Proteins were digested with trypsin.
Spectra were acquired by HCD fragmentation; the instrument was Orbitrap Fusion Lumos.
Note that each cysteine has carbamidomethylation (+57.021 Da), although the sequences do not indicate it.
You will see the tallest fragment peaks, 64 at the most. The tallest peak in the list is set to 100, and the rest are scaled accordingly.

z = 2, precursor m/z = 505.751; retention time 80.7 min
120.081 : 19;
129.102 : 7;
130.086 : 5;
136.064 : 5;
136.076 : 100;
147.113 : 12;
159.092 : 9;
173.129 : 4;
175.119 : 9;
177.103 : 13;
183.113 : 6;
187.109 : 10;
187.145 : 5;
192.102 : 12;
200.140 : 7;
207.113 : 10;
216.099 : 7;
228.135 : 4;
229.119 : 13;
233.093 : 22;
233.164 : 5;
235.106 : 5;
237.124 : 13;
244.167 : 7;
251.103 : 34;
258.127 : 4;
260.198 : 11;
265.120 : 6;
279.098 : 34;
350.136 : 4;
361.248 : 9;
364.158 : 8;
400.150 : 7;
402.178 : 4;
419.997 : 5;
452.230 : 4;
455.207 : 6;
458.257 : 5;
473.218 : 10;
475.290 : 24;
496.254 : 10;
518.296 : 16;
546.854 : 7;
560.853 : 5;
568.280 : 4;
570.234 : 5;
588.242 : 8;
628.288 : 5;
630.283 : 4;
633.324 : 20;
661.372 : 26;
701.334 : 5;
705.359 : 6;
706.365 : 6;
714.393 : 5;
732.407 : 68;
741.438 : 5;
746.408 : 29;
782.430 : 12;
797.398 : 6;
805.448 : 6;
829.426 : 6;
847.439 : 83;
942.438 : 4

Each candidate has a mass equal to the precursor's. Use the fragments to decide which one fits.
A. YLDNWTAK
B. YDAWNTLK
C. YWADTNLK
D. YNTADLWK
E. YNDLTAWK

Choose B, YDAWNTLK. Match counts for b and y ions: 2 for A, 9 for B, 4 for C, 2 for D and 2 for E.

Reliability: confident
Peak assignments: 129.102 -> y1-18, 130.086 -> y1-17, 136.076 -> immonium Y, 147.113 -> y1, 159.092 -> immonium W, 216.099 -> internal NT, 251.103 -> a2, 258.127 -> internal AW, 260.198 -> y2, 279.098 -> b2, 350.136 -> b3, 361.248 -> y3, 402.178 -> internal WNT, 458.257 -> y4-17, 473.218 -> internal AWNT, 475.290 -> y4, 661.372 -> y5, 714.393 -> y6-18, 732.407 -> y6, 829.426 -> y7-18, 847.439 -> y7